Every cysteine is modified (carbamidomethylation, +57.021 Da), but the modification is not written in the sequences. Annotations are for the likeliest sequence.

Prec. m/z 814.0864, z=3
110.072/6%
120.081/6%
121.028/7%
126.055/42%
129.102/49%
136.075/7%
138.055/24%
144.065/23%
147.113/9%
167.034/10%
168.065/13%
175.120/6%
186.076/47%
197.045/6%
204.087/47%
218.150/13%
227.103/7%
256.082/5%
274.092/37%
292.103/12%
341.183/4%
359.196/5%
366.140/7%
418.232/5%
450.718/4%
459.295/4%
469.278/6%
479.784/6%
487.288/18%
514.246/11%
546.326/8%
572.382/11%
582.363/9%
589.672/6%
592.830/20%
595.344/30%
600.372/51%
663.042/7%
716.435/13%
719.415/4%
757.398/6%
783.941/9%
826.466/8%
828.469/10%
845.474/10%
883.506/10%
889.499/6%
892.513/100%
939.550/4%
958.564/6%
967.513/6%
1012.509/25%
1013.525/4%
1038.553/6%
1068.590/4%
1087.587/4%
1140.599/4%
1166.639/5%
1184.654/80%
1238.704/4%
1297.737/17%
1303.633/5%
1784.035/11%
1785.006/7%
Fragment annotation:
147.113 y(1) +K
218.150 y(2) +A
418.232 y(4) +AE
546.326 y(5) +K
716.435 y(7) +GI
845.474 y(8) +E
958.564 y(9) +I
479.784 y(9)^2+
1087.587 y(10) +E
1184.654 y(11) +P
592.830 y(11)^2+
1297.737 y(12) +I
828.469 y(16)^2+
487.288 b(5)
600.372 b(6) +I
826.466 b(8) +PE
939.550 b(9) +I
1068.590 b(10) +E
1238.704 b(12) +GI
719.415 b(14)^2+ +KA
783.941 b(15)^2+ +E
129.102 y(1)-18
1166.639 y(11)-18
469.278 b(5)-18
582.363 b(6)-18
459.295 a(5)
572.382 a(6)
138.055 HexNAc fragment oxonium
144.065 HexNAc fragment oxonium
168.065 HexNAc-2H2O oxonium
186.076 HexNAc-H2O oxonium
204.087 HexNAc oxonium
274.092 NeuAc-H2O oxonium
292.103 NeuAc oxonium
366.140 HexHexNAc oxonium
595.344 Y0^3+
663.042 Y1^3+
892.513 Y0^2+
1784.035 Y0
227.103 internal PE
359.196 internal SATV
Proposed peptide: KSATVIPEIEGIKAEAK + O-linked sugar of composition HexNAc1Hex1NeuAc1 (+656.228 Da) (site open) - high, 90%
Observed mass: 2439.237 Da

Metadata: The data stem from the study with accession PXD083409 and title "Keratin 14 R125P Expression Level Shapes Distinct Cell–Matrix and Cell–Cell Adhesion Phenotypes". Species sampled: Homo sapiens. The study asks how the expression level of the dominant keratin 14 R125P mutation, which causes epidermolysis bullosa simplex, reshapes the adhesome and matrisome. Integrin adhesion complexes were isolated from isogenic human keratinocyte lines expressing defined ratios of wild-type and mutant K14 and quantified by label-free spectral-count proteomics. Cells grown 72 h, crosslinked with DTBP, lysed in RIPA, cell bodies washed off, adhesion complexes scraped, acetone-precipitated, in-gel trypsin digested; nanoLC-MS/MS (UltiMate 3000, Q Exactive HF, 60 min gradient), Mascot/Scaffold spectral counting. Recorded for this sample: material: integrin adhesion complexes from keratinocytes; time: 72 h culture; extract: DTBP-crosslinked integrin adhesion complex isolation, in-gel trypsin digestion. The proteins underwent trypsin digestion. The mass spectrometer used for acquisition was Q Exactive HF.